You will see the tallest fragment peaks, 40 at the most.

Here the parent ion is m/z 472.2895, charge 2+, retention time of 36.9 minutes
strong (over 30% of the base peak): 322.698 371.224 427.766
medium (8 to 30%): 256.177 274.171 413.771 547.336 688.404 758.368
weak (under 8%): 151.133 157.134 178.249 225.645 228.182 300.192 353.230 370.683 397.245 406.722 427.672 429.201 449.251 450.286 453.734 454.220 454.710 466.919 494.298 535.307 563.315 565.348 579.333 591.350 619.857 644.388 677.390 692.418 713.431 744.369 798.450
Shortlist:
#1 RVPPPPPIA | 0.99
Formula: C45H74N12O10; Bonds covered: 7 of 8; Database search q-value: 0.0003; Measured neutral mass: 942.564 Da; Order not fixed by the main ion series: R1-V2
Peak labels:
225.645,b4^2
228.182,a2
256.177,b2
274.171,b5^2
300.192,y3
322.698,b6^2
353.230,b3
371.224,b7^2
397.245,y4
427.766,b8^2
450.286,b4
494.298,y5
547.336,b5
591.350,y6
644.388,b6
688.404,y7

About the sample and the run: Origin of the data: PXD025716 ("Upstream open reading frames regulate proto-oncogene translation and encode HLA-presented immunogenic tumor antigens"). Sample from Homo sapiens. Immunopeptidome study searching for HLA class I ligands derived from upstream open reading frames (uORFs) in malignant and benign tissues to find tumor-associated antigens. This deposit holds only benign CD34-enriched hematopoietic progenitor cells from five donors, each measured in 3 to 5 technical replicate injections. Sample conditions: material: CD34-enriched hematopoietic progenitor cells from mobilized blood; clinical group: benign (no hematological malignancy); extract: HLA class I peptides (W6/32 immunoaffinity); method: nano-LC-MS/MS, Orbitrap Fusion Lumos, CID, positive. Digestion: none; peptides measured without protease treatment. Fragmented using CID.